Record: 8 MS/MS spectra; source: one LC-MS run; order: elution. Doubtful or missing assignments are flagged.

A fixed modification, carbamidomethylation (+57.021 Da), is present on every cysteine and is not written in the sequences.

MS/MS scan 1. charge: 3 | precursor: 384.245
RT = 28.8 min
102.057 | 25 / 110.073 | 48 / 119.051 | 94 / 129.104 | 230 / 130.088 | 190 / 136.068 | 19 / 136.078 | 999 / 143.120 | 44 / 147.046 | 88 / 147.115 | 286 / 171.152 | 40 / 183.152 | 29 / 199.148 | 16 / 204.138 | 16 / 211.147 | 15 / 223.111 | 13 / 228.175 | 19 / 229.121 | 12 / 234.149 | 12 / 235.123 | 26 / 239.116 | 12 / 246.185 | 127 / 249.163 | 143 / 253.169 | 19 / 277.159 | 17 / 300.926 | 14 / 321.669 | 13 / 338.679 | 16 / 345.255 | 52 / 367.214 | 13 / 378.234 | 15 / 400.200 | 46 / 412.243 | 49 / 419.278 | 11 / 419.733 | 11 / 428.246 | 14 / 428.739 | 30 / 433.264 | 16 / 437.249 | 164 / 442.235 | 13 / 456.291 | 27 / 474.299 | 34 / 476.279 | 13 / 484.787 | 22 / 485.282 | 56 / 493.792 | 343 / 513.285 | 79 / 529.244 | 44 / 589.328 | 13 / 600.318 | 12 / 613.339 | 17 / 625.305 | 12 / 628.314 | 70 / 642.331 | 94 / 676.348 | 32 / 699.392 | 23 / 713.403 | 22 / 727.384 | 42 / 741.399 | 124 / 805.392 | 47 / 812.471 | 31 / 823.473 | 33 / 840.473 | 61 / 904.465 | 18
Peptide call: KVVPLHEISK selected as M+1 (99%)
Annotation: [(147.115, "y1"), (234.149, "y2"), (476.279, "y4"), (613.339, "y5"), (823.473, "y7"), (412.243, "y7^2+"), (228.175, "b2"), (129.104, "y1-H2O"), (130.088, "y1-NH3"), (211.147, "b2-NH3"), (204.138, "b4-NH3^2+"), (493.792, "b9-NH3^2+"), (378.234, "p-NH3^3+"), (102.057, "imm(E)"), (110.073, "imm(H)")]

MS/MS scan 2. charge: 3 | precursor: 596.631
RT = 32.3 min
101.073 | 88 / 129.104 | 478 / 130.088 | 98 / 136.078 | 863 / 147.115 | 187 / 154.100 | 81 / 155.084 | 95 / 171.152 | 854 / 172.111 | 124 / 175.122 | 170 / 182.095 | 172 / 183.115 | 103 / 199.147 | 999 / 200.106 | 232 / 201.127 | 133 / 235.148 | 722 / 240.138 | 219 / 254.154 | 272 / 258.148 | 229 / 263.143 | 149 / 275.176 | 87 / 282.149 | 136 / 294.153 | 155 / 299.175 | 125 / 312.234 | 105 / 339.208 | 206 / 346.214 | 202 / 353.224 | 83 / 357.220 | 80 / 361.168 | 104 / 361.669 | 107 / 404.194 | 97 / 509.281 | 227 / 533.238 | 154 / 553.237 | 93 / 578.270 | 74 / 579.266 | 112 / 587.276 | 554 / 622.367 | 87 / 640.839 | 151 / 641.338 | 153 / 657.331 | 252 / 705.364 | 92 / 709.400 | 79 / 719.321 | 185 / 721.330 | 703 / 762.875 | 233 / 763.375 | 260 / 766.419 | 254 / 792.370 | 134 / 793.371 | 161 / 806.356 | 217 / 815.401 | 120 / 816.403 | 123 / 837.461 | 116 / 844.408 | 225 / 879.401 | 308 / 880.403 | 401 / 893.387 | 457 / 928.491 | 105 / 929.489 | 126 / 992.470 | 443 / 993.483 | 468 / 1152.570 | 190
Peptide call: VYDEKGEEAGSLYAQK selected as M+1 (99%)
Annotation: [(147.115, "y1"), (275.176, "y2"), (346.214, "y3"), (509.281, "y4"), (622.367, "y5"), (709.400, "y6"), (766.419, "y7"), (837.461, "y8"), (1152.570, "y11"), (640.839, "y12^2+"), (705.364, "y13^2+"), (762.875, "y14^2+"), (844.408, "y15^2+"), (263.143, "b2"), (129.104, "y1-H2O"), (130.088, "y1-NH3"), (258.148, "y2-NH3"), (235.148, "a2"), (101.073, "imm(Q)"), (136.078, "imm(Y)"), (641.338, "y12^2+ M+1"), (763.375, "y14^2+ M+1")]

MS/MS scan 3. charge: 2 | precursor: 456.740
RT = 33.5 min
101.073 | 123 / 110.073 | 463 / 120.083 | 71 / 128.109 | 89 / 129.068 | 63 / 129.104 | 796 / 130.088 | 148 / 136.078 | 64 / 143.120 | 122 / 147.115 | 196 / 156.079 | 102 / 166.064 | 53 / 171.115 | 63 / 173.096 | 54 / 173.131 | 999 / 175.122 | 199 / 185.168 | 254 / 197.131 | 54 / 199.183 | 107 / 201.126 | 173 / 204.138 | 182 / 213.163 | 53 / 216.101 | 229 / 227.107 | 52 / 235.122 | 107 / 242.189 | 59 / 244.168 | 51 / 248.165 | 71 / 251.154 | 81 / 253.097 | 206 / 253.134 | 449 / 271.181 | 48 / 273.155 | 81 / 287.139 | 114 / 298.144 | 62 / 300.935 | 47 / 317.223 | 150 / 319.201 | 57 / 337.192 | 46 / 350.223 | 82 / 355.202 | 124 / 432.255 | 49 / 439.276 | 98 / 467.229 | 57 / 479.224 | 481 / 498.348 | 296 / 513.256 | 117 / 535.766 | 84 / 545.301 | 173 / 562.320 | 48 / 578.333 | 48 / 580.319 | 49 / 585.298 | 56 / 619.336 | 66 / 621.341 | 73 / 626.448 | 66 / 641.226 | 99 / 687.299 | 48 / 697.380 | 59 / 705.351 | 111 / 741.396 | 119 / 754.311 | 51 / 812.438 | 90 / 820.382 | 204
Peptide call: TNAILM[Oxidation]PH (70%)
Annotation: [(156.079, "y1"), (253.134, "y2"), (513.256, "y4"), (697.380, "y6"), (216.101, "b2"), (287.139, "b3"), (235.122, "y2-H2O"), (110.073, "imm(H)")]

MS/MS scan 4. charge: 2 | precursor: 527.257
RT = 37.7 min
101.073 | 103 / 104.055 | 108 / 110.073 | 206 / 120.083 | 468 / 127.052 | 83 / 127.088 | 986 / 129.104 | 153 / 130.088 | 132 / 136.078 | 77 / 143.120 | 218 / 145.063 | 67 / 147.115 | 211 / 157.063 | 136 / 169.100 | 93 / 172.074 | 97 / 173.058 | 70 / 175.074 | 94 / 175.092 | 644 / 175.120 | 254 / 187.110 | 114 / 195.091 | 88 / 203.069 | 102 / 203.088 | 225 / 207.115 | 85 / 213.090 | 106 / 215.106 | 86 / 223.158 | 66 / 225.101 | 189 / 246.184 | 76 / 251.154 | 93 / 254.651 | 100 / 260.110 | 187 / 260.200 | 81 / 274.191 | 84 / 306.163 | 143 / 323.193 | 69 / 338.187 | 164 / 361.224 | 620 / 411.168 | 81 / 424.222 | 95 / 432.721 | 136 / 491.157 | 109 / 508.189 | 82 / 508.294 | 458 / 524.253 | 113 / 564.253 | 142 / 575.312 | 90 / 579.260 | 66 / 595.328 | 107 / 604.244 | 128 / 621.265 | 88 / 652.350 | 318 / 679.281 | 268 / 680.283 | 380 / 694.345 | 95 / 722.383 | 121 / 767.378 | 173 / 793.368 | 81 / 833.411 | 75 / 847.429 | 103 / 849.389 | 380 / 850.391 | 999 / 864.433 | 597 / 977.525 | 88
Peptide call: SDQFDEALK selected as M+1 (85%)
Annotation: [(147.115, "y1"), (260.200, "y2"), (575.312, "y5"), (722.383, "y6"), (203.069, "b2"), (129.104, "y1-H2O"), (130.088, "y1-NH3"), (833.411, "y7-NH3"), (175.074, "a2"), (101.073, "imm(Q)"), (120.083, "imm(F)")]

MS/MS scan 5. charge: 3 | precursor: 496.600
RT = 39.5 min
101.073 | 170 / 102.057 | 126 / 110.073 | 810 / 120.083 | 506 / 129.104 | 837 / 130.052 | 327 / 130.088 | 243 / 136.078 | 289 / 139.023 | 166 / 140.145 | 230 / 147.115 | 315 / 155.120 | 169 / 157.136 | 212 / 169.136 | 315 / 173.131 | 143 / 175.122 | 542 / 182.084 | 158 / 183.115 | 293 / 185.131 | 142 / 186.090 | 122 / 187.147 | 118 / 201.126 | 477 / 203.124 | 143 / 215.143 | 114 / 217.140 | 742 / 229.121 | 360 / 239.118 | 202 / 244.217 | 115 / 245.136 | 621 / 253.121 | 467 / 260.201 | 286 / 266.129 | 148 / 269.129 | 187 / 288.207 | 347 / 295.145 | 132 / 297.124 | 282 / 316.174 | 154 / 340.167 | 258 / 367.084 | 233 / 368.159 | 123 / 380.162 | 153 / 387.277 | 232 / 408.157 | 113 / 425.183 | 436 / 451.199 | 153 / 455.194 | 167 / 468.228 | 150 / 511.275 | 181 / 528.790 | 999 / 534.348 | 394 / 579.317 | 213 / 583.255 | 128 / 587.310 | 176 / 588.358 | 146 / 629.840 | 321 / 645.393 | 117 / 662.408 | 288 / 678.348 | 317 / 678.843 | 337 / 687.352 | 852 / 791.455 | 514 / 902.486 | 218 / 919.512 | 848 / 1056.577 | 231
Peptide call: IDTTHQEQFVLR selected as M+1 (99%)
Annotation: [(175.122, "y1"), (288.207, "y2"), (387.277, "y3"), (534.348, "y4"), (662.408, "y5"), (791.455, "y6"), (919.512, "y7"), (1056.577, "y8"), (528.790, "y8^2+"), (579.317, "y9^2+"), (629.840, "y10^2+"), (687.352, "y11^2+"), (229.121, "b2"), (902.486, "y7-NH3"), (678.348, "y11-H2O^2+"), (678.843, "y11-NH3^2+"), (201.126, "a2"), (239.118, "internal TH"), (266.129, "internal HQ"), (340.167, "internal TTH"), (455.194, "internal DTTH"), (468.228, "internal TTHQ"), (101.073, "imm(Q)"), (102.057, "imm(E)"), (110.073, "imm(H)"), (120.083, "imm(F)")]

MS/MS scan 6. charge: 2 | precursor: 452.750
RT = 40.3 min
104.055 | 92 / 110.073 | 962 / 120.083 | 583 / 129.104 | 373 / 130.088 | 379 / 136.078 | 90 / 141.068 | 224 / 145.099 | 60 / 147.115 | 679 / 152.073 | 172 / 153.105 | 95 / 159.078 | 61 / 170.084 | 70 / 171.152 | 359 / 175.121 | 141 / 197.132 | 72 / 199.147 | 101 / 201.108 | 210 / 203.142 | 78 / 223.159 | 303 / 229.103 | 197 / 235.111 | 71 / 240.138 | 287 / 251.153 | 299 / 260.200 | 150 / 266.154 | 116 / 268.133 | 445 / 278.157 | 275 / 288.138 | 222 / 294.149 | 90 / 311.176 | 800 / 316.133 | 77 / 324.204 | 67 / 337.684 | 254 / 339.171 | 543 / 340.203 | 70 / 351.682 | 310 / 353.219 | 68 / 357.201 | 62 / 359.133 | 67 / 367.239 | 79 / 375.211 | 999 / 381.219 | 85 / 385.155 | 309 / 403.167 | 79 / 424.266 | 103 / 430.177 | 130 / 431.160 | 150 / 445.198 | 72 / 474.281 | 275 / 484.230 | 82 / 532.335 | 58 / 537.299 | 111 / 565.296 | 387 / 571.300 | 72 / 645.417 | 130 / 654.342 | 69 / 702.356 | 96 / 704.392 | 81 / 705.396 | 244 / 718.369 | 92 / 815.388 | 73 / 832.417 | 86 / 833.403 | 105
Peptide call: no confident match

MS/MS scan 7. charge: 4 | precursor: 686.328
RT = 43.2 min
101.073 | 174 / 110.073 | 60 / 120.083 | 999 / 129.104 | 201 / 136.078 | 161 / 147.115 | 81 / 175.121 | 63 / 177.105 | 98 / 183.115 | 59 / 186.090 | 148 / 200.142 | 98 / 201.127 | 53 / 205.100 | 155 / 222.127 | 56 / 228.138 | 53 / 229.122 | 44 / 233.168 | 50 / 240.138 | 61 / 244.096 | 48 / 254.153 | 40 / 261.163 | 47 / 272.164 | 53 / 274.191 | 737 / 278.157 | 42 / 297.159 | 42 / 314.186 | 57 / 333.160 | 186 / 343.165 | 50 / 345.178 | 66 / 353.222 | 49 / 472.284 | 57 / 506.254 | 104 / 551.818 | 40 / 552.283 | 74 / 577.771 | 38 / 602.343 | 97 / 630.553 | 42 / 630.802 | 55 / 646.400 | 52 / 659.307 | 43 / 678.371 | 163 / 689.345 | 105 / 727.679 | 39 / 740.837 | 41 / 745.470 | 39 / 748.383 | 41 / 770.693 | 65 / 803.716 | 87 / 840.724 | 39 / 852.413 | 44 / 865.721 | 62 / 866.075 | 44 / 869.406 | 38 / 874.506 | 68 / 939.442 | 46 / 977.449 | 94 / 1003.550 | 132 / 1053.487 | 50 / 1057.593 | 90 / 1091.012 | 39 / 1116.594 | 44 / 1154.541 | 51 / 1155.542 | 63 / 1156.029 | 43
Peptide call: FGQVENITDKEYYTNSYHYDVR selected as M+1 (98%)
Annotation: [(175.121, "y1"), (274.191, "y2"), (552.283, "y4"), (689.345, "y5"), (345.178, "y5^2+"), (852.413, "y6"), (939.442, "y7"), (1053.487, "y8"), (1154.541, "y9"), (577.771, "y9^2+"), (659.307, "y10^2+"), (740.837, "y11^2+"), (869.406, "y13^2+"), (977.449, "y15^2+"), (1091.012, "y17^2+"), (727.679, "y17^3+"), (1155.542, "y18^2+"), (770.693, "y18^3+"), (803.716, "y19^3+"), (205.100, "b2"), (333.160, "b3"), (177.105, "a2"), (186.090, "internal GQ"), (200.142, "internal QV-CO"), (201.127, "internal VE-CO"), (228.138, "internal QV"), (229.122, "internal VE"), (244.096, "internal EN"), (343.165, "internal VEN"), (101.073, "imm(Q)"), (110.073, "imm(H)"), (120.083, "imm(F)"), (136.078, "imm(Y)")]

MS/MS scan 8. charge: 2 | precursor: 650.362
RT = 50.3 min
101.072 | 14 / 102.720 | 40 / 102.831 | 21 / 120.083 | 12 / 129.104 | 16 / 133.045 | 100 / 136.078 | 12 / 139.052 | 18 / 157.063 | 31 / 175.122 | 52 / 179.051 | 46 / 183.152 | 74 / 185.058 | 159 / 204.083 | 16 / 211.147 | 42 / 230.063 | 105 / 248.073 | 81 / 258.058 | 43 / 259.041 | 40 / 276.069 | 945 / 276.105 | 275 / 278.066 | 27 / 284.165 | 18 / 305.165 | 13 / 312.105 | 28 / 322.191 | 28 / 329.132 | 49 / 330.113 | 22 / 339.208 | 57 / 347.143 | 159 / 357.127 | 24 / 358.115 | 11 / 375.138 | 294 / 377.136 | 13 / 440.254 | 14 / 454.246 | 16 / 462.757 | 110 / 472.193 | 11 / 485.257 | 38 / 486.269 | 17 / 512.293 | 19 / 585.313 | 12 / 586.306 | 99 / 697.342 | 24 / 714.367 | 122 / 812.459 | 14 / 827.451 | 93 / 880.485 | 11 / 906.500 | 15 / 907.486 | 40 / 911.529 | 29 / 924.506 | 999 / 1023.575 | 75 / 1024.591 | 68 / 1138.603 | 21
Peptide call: IKEDIVNVIPC (45%)
Annotation: [(179.051, "y1"), (276.105, "y2"), (486.269, "b4"), (812.459, "b7"), (911.529, "b8"), (1024.591, "b9"), (585.313, "y10-NH3^2+"), (133.045, "imm(C(cam))")]

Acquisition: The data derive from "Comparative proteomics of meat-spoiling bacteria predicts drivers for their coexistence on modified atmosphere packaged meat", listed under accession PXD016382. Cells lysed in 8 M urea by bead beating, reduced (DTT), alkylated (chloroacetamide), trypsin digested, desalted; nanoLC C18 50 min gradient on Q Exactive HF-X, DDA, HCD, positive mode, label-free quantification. Sample conditions: material: bacterial cells; medium: meat simulation medium; time: exponential growth phase. Enzyme used for proteolysis: trypsin. The measurements used Q Exactive HF-X as the mass spectrometer and HCD for fragmentation.